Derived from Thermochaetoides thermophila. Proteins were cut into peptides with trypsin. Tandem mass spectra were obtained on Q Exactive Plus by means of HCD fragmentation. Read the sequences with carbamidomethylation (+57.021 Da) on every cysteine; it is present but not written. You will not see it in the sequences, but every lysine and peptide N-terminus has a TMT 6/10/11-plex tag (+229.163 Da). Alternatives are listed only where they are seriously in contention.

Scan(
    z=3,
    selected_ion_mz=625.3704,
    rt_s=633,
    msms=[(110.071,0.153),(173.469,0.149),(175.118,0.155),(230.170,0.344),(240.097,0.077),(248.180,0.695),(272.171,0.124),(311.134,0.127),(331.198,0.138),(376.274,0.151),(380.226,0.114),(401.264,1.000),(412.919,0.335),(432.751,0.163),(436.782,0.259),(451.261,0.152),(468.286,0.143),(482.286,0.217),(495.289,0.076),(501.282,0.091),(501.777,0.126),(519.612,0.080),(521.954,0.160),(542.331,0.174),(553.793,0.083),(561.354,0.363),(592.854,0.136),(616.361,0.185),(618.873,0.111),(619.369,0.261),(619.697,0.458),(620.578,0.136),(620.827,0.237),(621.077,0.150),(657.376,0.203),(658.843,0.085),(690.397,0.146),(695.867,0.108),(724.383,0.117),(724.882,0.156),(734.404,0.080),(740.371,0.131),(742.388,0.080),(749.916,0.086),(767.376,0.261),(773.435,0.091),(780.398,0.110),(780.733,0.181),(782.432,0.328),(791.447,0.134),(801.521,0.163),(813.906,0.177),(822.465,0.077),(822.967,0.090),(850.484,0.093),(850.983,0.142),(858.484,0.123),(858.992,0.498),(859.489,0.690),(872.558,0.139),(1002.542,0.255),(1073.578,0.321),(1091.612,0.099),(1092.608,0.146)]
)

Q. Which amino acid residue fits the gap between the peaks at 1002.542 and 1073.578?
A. The separation is 71.036, consistent with alanine (A) at residue mass 71.037.

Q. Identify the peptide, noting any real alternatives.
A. VKDAPNTEGQK
P(correct): 99%

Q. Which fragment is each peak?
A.
ion	m/z
intact tag	230.170
y1	376.274
b3^2+	401.264
b4^2+	436.782
y7^2+	501.777
b6^2+	542.331
y3	561.354
b7^2+	592.854
parent-18^3+	619.369
parent-17^3+	619.697
b8^2+	657.376
y4	690.397
b10^2+	749.916
y10^2+	773.435
y5	791.447
b3	801.521
b4	872.558
y7	1002.542
y8	1073.578

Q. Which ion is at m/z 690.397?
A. The peak at m/z 690.397 belongs to y4, i.e. the last 4 residues (EGQK), charge 1+.